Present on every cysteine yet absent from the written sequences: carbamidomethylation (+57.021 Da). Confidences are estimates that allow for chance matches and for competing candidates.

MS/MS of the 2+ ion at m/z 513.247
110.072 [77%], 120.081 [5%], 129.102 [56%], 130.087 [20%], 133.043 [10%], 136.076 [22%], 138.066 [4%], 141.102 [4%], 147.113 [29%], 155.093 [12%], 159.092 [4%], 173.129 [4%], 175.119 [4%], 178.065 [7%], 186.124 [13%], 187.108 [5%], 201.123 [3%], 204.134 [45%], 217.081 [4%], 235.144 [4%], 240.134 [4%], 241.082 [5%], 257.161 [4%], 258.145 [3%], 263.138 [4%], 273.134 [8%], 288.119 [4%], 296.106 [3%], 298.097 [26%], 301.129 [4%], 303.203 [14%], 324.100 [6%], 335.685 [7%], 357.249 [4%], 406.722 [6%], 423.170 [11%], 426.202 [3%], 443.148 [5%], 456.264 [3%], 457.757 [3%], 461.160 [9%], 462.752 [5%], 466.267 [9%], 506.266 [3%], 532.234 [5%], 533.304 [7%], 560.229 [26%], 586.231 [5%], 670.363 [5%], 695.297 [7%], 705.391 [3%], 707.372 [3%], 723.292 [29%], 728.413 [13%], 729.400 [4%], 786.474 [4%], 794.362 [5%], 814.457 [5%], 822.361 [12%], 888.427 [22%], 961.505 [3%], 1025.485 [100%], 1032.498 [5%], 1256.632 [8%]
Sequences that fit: {"HCYVYVGK": "99%"}
Calculated mass: 1024.4800 Da
Precursor neutral mass: 1024.479 Da
Residues whose order the peaks leave open: none
Ions assigned:
imm H 110.072
y_1-H2O 129.102
y_1-NH3 130.087
imm C(cam) 133.043
imm Y 136.076
y_1 147.113
y_2-H2O 186.124
y_2-NH3 187.108
y_2 204.134
internal YV-CO 235.144
internal YV 263.138
internal CY-CO 296.106
b_2 298.097
y_3 303.203
internal CY 324.100
internal CYV 423.170
internal YVY 426.202
b_3-H2O 443.148
b_3 461.160
y_4 466.267
a_4 532.234
b_4 560.229
internal CYVY 586.231
a_5 695.297
b_5 723.292
a_6 794.362
b_6 822.361
y_7 888.427
precursor 1025.485

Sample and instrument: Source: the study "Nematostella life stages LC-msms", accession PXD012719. This one is from Nematostella vectensis. The peptides come from proteins digested with trypsin. The mass spectrometer was Q Exactive. The software merged each recognised isotope cluster into one peak at charge 1.